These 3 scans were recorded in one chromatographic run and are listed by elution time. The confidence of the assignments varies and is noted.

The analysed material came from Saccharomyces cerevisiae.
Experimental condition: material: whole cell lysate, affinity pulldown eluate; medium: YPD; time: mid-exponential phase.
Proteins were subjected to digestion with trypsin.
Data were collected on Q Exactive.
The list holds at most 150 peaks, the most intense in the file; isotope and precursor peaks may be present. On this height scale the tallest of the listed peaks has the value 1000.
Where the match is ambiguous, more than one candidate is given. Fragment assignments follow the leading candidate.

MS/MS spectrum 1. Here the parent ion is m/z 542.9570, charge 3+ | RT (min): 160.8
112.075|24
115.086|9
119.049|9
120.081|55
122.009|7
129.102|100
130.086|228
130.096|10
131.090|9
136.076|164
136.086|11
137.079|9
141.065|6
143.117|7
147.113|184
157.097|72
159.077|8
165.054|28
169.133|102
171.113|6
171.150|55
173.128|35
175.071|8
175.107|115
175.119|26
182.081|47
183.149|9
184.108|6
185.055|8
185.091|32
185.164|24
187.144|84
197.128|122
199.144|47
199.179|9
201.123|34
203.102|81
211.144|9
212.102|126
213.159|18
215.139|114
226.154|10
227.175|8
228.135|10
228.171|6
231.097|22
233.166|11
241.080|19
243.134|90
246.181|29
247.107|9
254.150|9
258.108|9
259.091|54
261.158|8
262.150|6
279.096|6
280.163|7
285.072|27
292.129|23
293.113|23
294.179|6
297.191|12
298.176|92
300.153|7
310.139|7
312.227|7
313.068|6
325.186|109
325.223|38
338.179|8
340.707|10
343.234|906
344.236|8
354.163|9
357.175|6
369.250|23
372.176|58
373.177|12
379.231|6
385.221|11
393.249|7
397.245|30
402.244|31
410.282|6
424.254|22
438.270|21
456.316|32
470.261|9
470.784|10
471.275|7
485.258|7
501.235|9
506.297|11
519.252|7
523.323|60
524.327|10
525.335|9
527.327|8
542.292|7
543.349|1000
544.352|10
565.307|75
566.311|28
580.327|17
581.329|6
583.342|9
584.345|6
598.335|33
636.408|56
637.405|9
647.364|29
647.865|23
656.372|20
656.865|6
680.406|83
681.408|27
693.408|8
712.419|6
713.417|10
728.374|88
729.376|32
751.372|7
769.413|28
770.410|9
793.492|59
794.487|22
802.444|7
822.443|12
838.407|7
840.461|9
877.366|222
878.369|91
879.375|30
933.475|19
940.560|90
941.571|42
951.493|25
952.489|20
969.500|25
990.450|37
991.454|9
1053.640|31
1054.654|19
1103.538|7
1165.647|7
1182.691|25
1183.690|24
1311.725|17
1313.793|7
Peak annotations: 175.119 y1; 402.244 y3; 565.307 y4; 728.374 y5; 877.366 y6; 990.450 y7; 1103.538 y8; 199.144 b2; 312.227 b3; 523.323 b5; 636.408 b6; 385.221 y3-NH3; 506.297 b5-NH3; 171.150 a2; 136.076 Imm-Y; 137.079 Imm-Y isotope; 524.327 b5 isotope; 566.311 y4 isotope; 729.376 y5 isotope; 878.369 y6 isotope; 879.375 y6 2nd isotope; 991.454 y7 isotope
Suggested sequence: VVIPNLLC(mmts)YYNLR at M+1 (prob. 99%)
Chemical formula: C75H120N18O18S2; Bond coverage: 9 of 12; From protein: 26S proteasome regulatory subunit RPN3 (RPN3, P40016); Measured neutral mass: 1625.849 Da (M+1 peak)

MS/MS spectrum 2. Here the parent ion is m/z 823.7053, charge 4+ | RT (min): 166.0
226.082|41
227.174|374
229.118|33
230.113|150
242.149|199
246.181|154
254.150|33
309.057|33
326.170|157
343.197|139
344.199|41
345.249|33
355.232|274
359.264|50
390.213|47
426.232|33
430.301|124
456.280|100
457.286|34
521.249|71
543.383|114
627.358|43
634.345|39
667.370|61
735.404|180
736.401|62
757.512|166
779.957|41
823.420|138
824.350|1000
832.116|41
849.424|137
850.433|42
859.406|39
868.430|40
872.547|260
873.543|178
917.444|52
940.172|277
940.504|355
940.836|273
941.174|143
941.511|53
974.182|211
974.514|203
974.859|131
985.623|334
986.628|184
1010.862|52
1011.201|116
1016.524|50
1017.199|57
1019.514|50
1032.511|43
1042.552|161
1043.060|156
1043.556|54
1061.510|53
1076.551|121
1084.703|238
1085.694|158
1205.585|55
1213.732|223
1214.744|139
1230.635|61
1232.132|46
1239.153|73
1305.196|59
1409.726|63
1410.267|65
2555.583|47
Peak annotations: 246.181 y2; 359.264 y3; 242.149 b2; 343.197 b3; 917.444 b9; 326.170 b3-NH3; 344.199 b3 isotope
Suggested sequence: LQTMAGESVVHLIQQLLENN(deam)KVNVSGKIVK at M+1 (prob. 20%); or LQTMAGESVVHLIQQLLEN(deam)NKVNVSGKIVK at M+1 (prob. 15%); or LQTMAGESVVHLIQQLLENNKVN(deam)VSGKIVK at M+1 (prob. 10%); or other (prob. 55%)
Measured neutral mass: 3290.792 Da (M+1 peak)

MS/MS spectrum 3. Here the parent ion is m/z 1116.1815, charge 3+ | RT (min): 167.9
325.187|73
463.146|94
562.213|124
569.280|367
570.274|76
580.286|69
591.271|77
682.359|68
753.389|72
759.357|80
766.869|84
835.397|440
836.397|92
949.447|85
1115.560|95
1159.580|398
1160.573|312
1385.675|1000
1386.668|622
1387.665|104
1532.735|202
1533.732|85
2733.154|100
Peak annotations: 591.271 y5; 835.397 y7; 949.447 y8; 1159.580 y10; 580.286 y10++; 1385.675 y12; 1532.735 y13; 766.869 y13++; 463.146 b4; 562.213 b5; 325.187 internal-PLN; 836.397 y7 isotope; 1160.573 y10 isotope; 1386.668 y12 isotope; 1387.665 y12 2nd isotope; 1533.732 y13 isotope
Suggested sequence: SEMDVDTTDDYITTLLFPEPLNPFSNNEK at M+1 (prob. 90%)
Chemical formula: C147H221N33O54S; Bond coverage: 8 of 28; From protein: Ubiquitin fusion degradation protein 4 (UFD4, P33202); Measured neutral mass: 3345.523 Da (M+1 peak)